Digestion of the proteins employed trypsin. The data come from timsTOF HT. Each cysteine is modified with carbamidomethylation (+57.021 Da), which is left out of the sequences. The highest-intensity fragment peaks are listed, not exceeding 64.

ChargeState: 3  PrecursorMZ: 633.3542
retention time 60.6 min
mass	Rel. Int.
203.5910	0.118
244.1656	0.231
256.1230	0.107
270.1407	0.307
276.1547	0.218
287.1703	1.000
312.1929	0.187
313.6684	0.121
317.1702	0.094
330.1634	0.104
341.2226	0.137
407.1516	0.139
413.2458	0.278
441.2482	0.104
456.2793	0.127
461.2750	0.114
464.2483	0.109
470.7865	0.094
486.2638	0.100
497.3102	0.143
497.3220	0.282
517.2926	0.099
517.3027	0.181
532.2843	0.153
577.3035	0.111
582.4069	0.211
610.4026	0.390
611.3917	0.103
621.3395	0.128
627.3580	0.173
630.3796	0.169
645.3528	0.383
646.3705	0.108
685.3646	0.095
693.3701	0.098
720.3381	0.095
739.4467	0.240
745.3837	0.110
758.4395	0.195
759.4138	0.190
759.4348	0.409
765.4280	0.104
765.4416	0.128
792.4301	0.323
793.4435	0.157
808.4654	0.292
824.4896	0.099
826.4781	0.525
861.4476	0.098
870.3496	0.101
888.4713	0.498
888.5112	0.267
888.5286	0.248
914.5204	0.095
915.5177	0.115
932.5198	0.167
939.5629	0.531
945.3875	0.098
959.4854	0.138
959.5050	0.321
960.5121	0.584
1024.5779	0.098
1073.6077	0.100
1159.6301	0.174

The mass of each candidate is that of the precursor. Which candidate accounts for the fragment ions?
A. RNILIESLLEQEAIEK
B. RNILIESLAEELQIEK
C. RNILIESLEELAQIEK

B, namely RNILIESLAEELQIEK.

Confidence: high
Annotation: y2 (276.1547), int IES (330.1634), b8-H2O++ (461.2750), b4 (497.3220), y4 (517.3027), a5 (582.4069), b5 (610.4026), prec-H2O+++ (627.3580), y5 (630.3796), b6 (739.4467), y6 (759.4348), b7-H2O (808.4654), b7 (826.4781), y7 (888.4713), b8 (939.5629), y8 (959.5050), y10 (1159.6301)